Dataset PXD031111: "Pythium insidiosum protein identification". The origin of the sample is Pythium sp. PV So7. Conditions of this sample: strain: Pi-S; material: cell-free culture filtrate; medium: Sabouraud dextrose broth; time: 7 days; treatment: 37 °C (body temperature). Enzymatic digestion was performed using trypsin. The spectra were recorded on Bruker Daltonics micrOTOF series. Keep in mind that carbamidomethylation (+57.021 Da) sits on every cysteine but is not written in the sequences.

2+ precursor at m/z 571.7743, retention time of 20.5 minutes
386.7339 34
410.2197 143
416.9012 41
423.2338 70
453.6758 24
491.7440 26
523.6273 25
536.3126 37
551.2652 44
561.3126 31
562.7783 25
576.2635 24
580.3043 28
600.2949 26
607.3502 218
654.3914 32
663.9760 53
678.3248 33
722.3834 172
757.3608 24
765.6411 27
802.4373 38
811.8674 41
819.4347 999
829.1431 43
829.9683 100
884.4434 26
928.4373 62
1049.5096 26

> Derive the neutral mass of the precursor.
1141.534 Da, the result of (m/z minus 1.00728) times 2.

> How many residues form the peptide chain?
A total of 9 residues.

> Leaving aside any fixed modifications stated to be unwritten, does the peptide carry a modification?
Nope.

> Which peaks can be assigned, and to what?
- 423.2338: y3
- 536.3126: y4
- 607.3502: y5
- 722.3834: y6
- 819.4347: y7
- 410.2197: y7^2+
- 491.7440: y8^2+

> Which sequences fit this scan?
CYPDALFTR, 0.99

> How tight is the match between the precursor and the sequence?
Calculation gives m/z 571.7686, hence an error of +10.0 ppm.

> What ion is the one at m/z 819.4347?
At m/z 819.4347 the ion is y7, which denotes the last 7 residues (PDALFTR), charge 1+.